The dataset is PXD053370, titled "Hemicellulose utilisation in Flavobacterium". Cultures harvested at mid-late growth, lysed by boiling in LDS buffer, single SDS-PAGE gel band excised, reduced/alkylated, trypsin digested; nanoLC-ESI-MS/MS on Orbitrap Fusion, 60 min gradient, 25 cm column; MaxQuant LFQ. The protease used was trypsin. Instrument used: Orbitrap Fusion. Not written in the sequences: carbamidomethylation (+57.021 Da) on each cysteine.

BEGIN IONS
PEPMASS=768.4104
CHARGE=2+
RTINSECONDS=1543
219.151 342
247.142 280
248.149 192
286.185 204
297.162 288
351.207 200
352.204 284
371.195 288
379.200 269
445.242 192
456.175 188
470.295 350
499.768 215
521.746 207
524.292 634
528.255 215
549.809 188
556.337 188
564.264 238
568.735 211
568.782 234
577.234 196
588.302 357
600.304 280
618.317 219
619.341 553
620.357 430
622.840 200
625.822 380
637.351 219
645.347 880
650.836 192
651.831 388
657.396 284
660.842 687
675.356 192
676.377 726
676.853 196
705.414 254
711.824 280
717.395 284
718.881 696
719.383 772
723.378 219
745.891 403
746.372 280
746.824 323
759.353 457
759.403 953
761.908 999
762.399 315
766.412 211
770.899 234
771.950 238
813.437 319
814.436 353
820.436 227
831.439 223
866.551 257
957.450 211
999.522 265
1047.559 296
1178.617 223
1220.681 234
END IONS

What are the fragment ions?
y6+: 705.414
y7+ +D: 820.436
y9+ +QV: 1047.559
y9++: 524.292
y11++ +LE: 645.347
y12++ +F: 718.881
b2+ +VF: 247.142
b10++: 588.302
b5-NH3+: 600.304
a2+: 219.151
p-H2O++: 759.403
y12++ iso1: 719.383

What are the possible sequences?
1. VFLEQVDKTDTIK: highly likely

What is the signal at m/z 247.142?
Ion b2+ is the peak at m/z 247.142: the first 2 residues (VF), charge 1+.

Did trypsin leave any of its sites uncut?
1 in total, after K8.